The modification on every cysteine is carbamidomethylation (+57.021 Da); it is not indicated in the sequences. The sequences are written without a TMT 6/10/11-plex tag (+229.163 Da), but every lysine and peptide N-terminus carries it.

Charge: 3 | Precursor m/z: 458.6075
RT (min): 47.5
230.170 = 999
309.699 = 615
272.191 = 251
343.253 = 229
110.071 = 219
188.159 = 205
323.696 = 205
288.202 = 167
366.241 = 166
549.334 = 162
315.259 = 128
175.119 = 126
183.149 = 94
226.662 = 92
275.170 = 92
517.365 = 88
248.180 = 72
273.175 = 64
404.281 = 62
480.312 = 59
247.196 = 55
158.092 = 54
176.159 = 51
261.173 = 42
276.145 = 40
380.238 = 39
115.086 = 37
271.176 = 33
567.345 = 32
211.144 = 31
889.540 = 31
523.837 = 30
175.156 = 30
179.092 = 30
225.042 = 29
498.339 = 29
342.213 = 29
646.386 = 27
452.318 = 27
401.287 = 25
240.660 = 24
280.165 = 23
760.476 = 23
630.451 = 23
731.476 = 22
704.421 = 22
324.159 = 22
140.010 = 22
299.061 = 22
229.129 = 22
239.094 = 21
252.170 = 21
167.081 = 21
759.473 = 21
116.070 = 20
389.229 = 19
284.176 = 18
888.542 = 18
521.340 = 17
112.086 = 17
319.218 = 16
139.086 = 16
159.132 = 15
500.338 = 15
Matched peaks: y1 (175.119); y2 (288.202); b2 (549.334); b2^2 (275.170); b3 (646.386); b3^2 (323.696); b4 (759.473); b4^2 (380.238); y1-NH3 (158.092); y2-NH3 (271.176); a2 (521.340); a4 (731.476); imm R-NH3 (112.086); cleaved tag (230.170)
Ranking:
* YRPLEPTLR, probability 90%
PTMs: only the fixed ones
Chemical formula: C60[13C]4H105N16[15N]O16
Error: -1.7 ppm
Intensity explained: 38%
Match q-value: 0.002
Protein: Spermatogenesis-associated protein 17 (SPATA17, Q96L03)
Neutral mass: 1372.801 Da

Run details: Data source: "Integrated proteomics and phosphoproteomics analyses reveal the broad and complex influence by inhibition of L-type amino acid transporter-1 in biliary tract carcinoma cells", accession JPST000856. The sample material stems from Homo sapiens. Recorded for this sample: strain: KKU-213; material: biliary tract cancer cells; extract: IMAC phosphopeptide enrichment. Digestion of the proteins employed trypsin. The instrument used was Q Exactive.